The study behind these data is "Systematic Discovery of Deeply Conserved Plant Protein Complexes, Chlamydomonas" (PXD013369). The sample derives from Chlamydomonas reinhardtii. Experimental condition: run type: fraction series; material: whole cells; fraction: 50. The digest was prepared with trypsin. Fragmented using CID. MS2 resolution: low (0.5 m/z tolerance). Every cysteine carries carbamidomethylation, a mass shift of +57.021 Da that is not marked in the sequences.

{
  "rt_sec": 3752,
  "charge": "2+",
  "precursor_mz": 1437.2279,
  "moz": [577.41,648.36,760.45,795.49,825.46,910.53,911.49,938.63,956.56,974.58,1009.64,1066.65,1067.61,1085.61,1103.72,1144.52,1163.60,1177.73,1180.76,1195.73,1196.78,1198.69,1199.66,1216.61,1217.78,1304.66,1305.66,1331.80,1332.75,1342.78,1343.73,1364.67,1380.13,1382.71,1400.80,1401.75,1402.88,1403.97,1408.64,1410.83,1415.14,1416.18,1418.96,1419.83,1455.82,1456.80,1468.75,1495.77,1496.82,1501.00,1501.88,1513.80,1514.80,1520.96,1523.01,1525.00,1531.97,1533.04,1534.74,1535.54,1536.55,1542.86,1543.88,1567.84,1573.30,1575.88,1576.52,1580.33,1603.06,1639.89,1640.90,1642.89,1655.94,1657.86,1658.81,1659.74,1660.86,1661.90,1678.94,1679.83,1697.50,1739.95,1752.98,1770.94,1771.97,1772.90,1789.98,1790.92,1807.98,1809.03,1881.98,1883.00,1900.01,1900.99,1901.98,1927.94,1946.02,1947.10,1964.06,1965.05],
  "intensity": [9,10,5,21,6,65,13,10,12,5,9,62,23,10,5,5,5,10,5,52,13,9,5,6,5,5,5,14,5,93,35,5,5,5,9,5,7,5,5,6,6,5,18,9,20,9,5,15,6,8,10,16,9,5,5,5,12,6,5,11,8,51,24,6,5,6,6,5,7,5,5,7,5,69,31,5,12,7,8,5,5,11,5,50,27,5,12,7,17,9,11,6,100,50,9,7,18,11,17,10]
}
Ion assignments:
577.41 → y5
648.36 → y6 +A
795.49 → y7 +F
910.53 → y8 +D
1009.64 → y9 +V
1066.65 → y10 +G
1195.73 → y11 +E
1342.78 → y12 +F
1455.82 → y13 +L
1542.86 → y14 +S
1657.86 → y15 +D
1770.94 → y16 +L
1900.01 → y17 +E
760.45 → b8
974.58 → b10 +TI
1103.72 → b11 +E
1216.61 → b12 +L
1331.80 → b13 +D
1531.97 → b15 +SL
1678.94 → b16 +F
1807.98 → b17 +E
1964.06 → b19 +GV
1177.73 → y11-H2O
1639.89 → y15-H2O
1752.98 → y16-H2O
1881.98 → y17-H2O
956.56 → b10-H2O
1085.61 → b11-H2O
1198.69 → b12-H2O
1400.80 → b14-H2O
1513.80 → b15-H2O
1660.86 → b16-H2O
1789.98 → b17-H2O
1946.02 → b19-H2O
911.49 → y8 isotope
1067.61 → y10 isotope
1196.78 → y11 isotope
1217.78 → b12 isotope
1332.75 → b13 isotope
1343.73 → y12 isotope
1456.80 → y13 isotope
1533.04 → b15 isotope
1543.88 → y14 isotope
1658.81 → y15 isotope
1679.83 → b16 isotope
1771.97 → y16 isotope
1809.03 → b17 isotope
1900.99 → y17 isotope
1947.10 → b19-H2O isotope
1965.05 → b19 isotope
Possible sequences: {"TLSSAAQTTIELDSLFEGVDFATSITR": "99%"}
Explained intensity: 77%; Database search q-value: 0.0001; Residues whose order the peaks leave open: T1-T8, T9-I10, T23-R27